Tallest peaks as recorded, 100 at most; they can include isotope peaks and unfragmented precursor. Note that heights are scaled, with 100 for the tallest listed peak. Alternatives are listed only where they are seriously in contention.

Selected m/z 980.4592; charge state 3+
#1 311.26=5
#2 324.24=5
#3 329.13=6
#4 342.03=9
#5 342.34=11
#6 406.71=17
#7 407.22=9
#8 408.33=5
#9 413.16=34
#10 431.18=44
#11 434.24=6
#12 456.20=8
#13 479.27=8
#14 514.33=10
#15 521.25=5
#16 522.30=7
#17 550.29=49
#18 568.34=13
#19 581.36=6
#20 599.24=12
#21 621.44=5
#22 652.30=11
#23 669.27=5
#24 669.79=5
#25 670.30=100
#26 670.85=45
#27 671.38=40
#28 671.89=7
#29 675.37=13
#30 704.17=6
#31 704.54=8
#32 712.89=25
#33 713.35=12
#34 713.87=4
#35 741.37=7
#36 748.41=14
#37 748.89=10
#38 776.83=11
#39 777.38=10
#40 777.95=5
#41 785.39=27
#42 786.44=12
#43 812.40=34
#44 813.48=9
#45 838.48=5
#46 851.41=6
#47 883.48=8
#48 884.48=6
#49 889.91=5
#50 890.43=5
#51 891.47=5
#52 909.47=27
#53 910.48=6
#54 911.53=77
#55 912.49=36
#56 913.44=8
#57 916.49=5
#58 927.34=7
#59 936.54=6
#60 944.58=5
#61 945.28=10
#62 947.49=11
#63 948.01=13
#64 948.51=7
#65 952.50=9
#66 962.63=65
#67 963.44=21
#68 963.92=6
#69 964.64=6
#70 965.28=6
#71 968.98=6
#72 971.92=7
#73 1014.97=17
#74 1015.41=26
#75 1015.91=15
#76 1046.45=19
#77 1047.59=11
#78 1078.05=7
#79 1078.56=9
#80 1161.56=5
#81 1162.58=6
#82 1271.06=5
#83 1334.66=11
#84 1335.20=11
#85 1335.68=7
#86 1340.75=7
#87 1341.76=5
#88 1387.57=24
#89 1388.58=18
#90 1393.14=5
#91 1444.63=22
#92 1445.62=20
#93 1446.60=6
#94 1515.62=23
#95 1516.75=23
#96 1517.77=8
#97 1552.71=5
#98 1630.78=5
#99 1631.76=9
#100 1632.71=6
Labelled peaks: 785.39 y7; 945.28 y8 +C[Carbamidomethyl]; 1046.45 y9 +T; 581.36 y10++ +D; 1387.57 y12 +PE; 1444.63 y13 +G; 1515.62 y14 +A; 1630.78 y15 +D; 1015.41 y19++; 434.24 b1 +[TMTpro]-E; 521.25 b2 +S; 675.37 b4 +PG; 812.40 b5 +H; 406.71 b5++; 911.53 b6 +V; 456.20 b6++; 712.89 b11++; 748.41 b12++ +A; 1552.71 b13 +G; 776.83 b13++; 889.91 b15++ +PE; 947.49 b16++ +D; 1078.05 b18++ +TC[Carbamidomethyl]; 1334.66 b23++; 670.30 y6-H2O; 927.34 y8-H2O; 883.48 a6; 786.44 y7 13C; 813.48 b5 13C; 912.49 b6 13C; 1047.59 y9 13C; 1388.58 y12 13C; 1445.62 y13 13C; 1516.75 y14 13C
Top hit: [TMTpro]-ESPGHVPSTLDAGPEDTC[Carbamidomethyl]PSAEEPR (99%)
Error: -0.6 ppm
Intensity explained: 46%
Bond coverage: 14 of 24
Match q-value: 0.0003
Protein match: PAS domain-containing serine/threonine-protein kinase (PASK, Q96RG2)
Residues the ladder does not order: P3-G4, P7-L10, P14-E15, P19-E23, P24-R25

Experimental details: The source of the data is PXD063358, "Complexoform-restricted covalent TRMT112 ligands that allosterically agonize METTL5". Sample species: Homo sapiens. Recorded for this sample: strain: Ramos; material: cells; extract: streptavidin enrichment of probe-labelled proteins (protein-directed ABPP); method: TMT multiplex, MS3, Orbitrap; multiplexed conditions: DMSO or competitors FWG-1A, FWG-1B, FWG-2A, FWG-2B (50 µM, 3 h) followed by alkyne probes FWG-3A, FWG-3B, FWG-4A, FWG-4B (10 µM, 1 h); fraction: 03. Peptides were produced with trypsin as the protease. Acquired with CID fragmentation. Fragment masses are of low resolution, good to about 0.5 m/z.